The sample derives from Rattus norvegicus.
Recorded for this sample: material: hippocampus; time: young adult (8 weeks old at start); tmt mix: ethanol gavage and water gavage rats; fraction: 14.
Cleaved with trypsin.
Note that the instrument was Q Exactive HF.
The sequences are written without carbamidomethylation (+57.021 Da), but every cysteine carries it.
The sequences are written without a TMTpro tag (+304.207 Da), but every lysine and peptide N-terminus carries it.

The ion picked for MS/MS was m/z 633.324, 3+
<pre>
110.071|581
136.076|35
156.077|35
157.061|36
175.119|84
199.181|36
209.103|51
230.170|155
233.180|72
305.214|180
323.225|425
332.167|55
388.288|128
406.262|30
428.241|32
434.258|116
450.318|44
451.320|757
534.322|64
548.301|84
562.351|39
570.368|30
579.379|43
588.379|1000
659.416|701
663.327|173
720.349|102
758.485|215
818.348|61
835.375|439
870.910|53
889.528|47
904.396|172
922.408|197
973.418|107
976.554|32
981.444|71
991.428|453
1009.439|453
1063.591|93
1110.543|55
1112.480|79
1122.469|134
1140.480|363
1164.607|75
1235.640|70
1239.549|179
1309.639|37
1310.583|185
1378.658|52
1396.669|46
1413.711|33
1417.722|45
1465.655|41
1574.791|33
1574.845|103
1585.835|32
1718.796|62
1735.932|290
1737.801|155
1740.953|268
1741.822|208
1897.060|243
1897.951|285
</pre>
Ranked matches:
* ENN(deam)GDSSMVAHK 0.99
Modifications: deamidation on N3; Molecular formula: C66[13C]14H130N18[15N]4O28S; Theoretical neutral mass: 1896.9497 Da; Share of listed intensity explained: 69%; Bonds covered: 11 of 11; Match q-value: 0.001; From protein: Protein phosphatase 1E (Ppm1e, Q80Z30); Position in protein: 453-464; Taxon: Rattus norvegicus; Precursor neutral mass: 1896.950 Da
Assigned peaks: 110.07 immonium H, 209.10 AH internal, 305.21 cleaved tag, 406.26 a1, 434.26 b1, 451.32 y1, 548.30 b2, 570.37 y2-H2O, 588.38 y2, 659.42 y3, 663.33 b3, 720.35 b4, 758.49 y4, 818.35 b5-NH3, 835.38 b5, 889.53 y5, 904.40 b6-H2O, 922.41 b6, 976.55 y6, 981.44 a7, 991.43 b7-H2O, 1009.44 b7, 1063.59 y7, 1112.48 a8, 1122.47 b8-H2O, 1140.48 b8, 1235.64 y9, 1239.55 b9, 1310.58 b10, 1897.95 precursor